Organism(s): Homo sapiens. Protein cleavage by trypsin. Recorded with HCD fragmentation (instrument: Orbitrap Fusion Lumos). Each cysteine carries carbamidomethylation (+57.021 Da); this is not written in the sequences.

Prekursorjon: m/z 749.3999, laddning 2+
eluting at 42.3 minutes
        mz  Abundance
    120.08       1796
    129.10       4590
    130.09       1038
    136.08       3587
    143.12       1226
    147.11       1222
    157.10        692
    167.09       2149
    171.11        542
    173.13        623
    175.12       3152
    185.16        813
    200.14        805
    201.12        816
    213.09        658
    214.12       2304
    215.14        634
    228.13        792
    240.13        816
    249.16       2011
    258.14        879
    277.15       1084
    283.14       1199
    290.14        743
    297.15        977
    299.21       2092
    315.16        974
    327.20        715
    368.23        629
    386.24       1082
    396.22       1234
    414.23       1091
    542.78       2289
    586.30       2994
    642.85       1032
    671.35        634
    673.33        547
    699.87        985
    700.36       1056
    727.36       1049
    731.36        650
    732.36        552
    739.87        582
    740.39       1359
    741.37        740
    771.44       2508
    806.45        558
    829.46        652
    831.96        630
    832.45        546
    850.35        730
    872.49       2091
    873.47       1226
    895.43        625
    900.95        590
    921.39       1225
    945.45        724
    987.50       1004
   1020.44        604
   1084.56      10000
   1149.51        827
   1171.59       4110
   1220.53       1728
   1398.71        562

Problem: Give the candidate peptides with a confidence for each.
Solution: VGGLSPDTPEEKIR
Estimated confidence: high
Other candidates: none

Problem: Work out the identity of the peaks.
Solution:
- a2+, 129.10
- internal-GL-CO, 143.12
- b2+, 157.10
- internal-GL, 171.11
- internal-LS-CO, 173.13
- y1+, 175.12
- internal-LS, 201.12
- internal-PD, 213.09
- b3+, 214.12
- internal-GGL, 228.13
- internal-EK-H2O, 240.13
- internal-EK, 258.14
- a4+, 299.21
- internal-GGLS, 315.16
- b4+, 327.20
- a5+, 386.24
- b5-H2O+, 396.22
- b5+, 414.23
- y9++, 542.78
- y10++, 586.30
- y11++, 642.85
- y12++, 671.35
- y13++, 699.87
- b8+, 727.36
- precursor-H2O++, 740.39
- y6+, 771.44
- y7+, 872.49
- y8+, 987.50
- y9+, 1084.56
- y10+, 1171.59
- y13+, 1398.71

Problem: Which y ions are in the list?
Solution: y1, y6, y7, y8, y9, y10, y11, y12 and y13.

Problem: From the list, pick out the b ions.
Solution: b2, b3, b4, b5 and b8.

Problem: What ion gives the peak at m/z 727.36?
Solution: m/z 727.36 is identified as b8+, representing the first 8 residues (VGGLSPDT), charge 1+.